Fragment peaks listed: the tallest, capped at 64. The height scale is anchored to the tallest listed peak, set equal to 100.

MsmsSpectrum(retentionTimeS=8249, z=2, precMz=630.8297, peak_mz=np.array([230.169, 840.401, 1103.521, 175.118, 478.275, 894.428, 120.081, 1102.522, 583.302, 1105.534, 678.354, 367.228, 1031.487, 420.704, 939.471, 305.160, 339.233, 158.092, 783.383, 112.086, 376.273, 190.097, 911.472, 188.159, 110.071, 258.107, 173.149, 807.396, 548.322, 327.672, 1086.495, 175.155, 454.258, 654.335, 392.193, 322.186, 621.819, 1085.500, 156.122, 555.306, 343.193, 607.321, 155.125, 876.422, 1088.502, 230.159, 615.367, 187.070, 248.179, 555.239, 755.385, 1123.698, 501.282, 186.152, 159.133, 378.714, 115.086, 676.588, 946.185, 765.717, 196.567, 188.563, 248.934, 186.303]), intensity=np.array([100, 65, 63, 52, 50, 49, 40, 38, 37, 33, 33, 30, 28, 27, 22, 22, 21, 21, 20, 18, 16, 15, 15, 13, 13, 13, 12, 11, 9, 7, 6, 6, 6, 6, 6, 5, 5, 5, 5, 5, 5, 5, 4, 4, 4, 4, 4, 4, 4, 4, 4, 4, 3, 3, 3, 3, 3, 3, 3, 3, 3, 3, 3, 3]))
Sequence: (+229.16)-HSEAEGVFR
Assignment confidence: very strong, 99%
Modifications: a TMT 6/10/11-plex tag on the N-terminus | Error: -1.0 ppm | Explained intensity: 69% | Bonds covered: 8 of 8 | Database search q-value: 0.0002 | From protein: Uncharacterized protein (CHLRE_12g495250v5, A0A2K3D212) | Position in protein: 480-488 | Precursor neutral mass: 1259.645 Da
Peak labels: 175.118 is y1, 322.186 is y2, 478.275 is y4, 607.321 is y5, 678.354 is y6, 807.396 is y7, 894.428 is y8, 367.228 is b1, 454.258 is b2, 583.302 is b3, 654.335 is b4, 327.672 is b4^2+, 783.383 is b5, 392.193 is b5^2+, 840.401 is b6, 420.704 is b6^2+, 939.471 is b7, 158.092 is y1-NH3, 305.160 is y2-NH3, 876.422 is y8-H2O, 339.233 is a1, 555.306 is a3, 755.385 is a5, 911.472 is a7, 621.819 is precursor-H2O^2+, 187.070 is int. EG, 258.107 is int. AEG, 110.071 is H immonium, 112.086 is R-NH3 immonium, 120.081 is F immonium, 230.169 is cleaved tag

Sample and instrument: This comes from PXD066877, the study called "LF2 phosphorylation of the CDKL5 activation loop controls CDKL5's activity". Organism(s): Chlamydomonas reinhardtii. Experimental condition: method: TMT 6-plex, Q Exactive Plus. Peptides were generated by digestion with trypsin. The technique used to fragment the peptides was HCD.